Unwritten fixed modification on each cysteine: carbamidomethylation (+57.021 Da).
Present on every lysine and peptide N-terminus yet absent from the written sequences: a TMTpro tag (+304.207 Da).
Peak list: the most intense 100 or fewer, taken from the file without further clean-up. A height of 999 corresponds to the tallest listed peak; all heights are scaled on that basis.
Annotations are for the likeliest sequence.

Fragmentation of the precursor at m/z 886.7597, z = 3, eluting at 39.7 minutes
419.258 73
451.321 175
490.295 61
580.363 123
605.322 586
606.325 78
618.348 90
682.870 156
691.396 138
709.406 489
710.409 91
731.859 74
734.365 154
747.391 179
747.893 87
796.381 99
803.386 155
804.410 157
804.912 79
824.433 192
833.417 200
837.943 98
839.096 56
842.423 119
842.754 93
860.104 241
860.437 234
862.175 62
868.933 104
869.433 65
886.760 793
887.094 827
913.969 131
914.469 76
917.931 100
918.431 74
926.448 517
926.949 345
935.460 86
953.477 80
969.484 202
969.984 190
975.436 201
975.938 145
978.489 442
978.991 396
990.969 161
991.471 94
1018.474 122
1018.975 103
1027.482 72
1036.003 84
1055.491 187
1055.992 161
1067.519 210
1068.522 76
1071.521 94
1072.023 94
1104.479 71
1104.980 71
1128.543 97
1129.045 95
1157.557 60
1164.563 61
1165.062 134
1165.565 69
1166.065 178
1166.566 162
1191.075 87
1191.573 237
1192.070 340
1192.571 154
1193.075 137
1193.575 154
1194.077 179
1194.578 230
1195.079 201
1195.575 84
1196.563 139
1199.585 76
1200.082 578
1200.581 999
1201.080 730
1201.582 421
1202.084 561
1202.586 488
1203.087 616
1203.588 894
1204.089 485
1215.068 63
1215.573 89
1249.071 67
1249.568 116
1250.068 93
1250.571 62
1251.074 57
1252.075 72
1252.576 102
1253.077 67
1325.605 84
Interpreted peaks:
- 451.321: y1
- 580.363: y2
- 709.406: y3
- 824.433: y4
- 953.477: y5
- 1067.519: y6
- 1196.563: y7
- 1325.605: y8
- 1027.482: y11(2+)
- 419.258: b1
- 490.295: b2
- 605.322: b3
- 734.365: b4
- 731.859: b7(2+)
- 796.381: b8(2+)
- 917.931: b10(2+)
- 975.436: b11(2+)
- 1104.479: b13(2+)
- 691.396: y3-H2O
- 935.460: y5-H2O
- 913.969: y10-H3PO4(2+)
- 978.489: y11-H3PO4(2+)
- 1018.474: y11-H2O(2+)
- 1036.003: y12-H3PO4(2+)
- 1071.521: y13-H3PO4(2+)
- 803.386: b5-H3PO4
- 618.348: b6-H3PO4(2+)
- 682.870: b7-H3PO4(2+)
- 747.391: b8-H3PO4(2+)
- 804.410: b9-H3PO4(2+)
- 868.933: b10-H3PO4(2+)
- 926.448: b11-H3PO4(2+)
- 990.969: b12-H3PO4(2+)
- 1055.491: b13-H3PO4(2+)
- 886.760: precursor(3+)
- 606.325: b3 13C
- 710.409: y3 13C
- 747.893: b8-H3PO4(2+) 13C
- 804.912: b9-H3PO4(2+) 13C
- 869.433: b10-H3PO4(2+) 13C
- 887.094: precursor(3+) 13C
- 914.469: y10-H3PO4(2+) 13C
- 918.431: b10(2+) 13C
- 926.949: b11-H3PO4(2+) 13C
- 975.938: b11(2+) 13C
- 978.991: y11-H3PO4(2+) 13C
- 991.471: b12-H3PO4(2+) 13C
- 1018.975: y11-H2O(2+) 13C
- 1055.992: b13-H3PO4(2+) 13C
- 1068.522: y6 13C
- 1072.023: y13-H3PO4(2+) 13C
- 1104.980: b13(2+) 13C
Sequence: NADES[+79.9663]KEENEDEEK
Probability correct: 0.99
Molecular formula: C88[13C]21H176N21[15N]6O46P | Share of listed intensity explained: 47% | Bonds covered: 12 of 13 | Species: Plasmodium falciparum | Order not fixed by the main ion series: S5-K6

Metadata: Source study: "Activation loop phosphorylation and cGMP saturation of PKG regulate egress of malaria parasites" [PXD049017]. Material from Plasmodium falciparum 3D7 was analysed. The sample: strain: 3D7; material: schizonts; treatment: compound 2 for 2 h then washout for 15 min; extract: phosphopeptides (SMOAC TiO2 and Fe-NTA), high pH reversed-phase fraction; tmt mix: PKG-GFP control, pkg T695A and pkg T695E lines (rapamycin treated), 3 biological x 2 technical replicates; fraction: 4. Enzyme used for proteolysis: trypsin. Acquisition: CID on Orbitrap Eclipse.